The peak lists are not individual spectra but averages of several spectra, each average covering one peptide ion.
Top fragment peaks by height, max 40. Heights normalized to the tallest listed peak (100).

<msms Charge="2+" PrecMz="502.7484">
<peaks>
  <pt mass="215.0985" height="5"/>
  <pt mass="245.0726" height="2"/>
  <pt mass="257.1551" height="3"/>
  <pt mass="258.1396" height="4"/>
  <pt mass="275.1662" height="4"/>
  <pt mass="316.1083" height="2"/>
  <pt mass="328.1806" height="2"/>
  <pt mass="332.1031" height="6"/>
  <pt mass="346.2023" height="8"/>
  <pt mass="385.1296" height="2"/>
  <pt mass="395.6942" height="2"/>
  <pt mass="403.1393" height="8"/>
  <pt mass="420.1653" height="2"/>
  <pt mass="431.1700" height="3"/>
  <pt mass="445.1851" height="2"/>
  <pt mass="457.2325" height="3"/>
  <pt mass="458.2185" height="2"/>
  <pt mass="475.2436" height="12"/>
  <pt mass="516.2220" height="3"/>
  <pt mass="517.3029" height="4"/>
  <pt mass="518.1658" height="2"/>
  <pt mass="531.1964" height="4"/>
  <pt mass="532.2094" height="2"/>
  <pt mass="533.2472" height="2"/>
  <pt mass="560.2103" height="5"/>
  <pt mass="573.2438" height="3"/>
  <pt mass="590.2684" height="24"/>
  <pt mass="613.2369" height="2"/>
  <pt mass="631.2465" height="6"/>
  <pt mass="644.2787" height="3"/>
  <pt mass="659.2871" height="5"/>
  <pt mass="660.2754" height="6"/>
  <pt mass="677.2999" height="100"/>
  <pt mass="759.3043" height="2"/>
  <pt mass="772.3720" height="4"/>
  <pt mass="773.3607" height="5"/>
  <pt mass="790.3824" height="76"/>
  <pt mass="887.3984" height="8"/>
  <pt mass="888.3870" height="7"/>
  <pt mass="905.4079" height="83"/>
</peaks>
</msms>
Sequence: VDLSDEAQK
How sure: 99%
Modifications: none; Formula: C41H69N11O18; Monoisotopic mass: 1003.4822 Da; Bond coverage: 7 of 8
Peaks accounted for:
- 275.1662: y2+
- 346.2023: y3+
- 475.2436: y4+
- 590.2684: y5+
- 677.2999: y6+
- 790.3824: y7+
- 395.6942: y7++
- 905.4079: y8+
- 215.0985: b2+
- 328.1806: b3+
- 257.1551: y2-H2O+
- 258.1396: y2-NH3+
- 457.2325: y4-H2O+
- 458.2185: y4-NH3+
- 573.2438: y5-NH3+
- 660.2754: y6-NH3+
- 772.3720: y7-H2O+
- 773.3607: y7-NH3+
- 887.3984: y8-H2O+
- 888.3870: y8-NH3+
- 245.0726: internal-DE
- 316.1083: internal-DEA
- 332.1031: internal-SDE
- 403.1393: internal-SDEA
- 431.1700: internal-DLSD
- 445.1851: internal-LSDE

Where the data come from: In terms of species, the sample is from Zea mays. Acquired with CID fragmentation.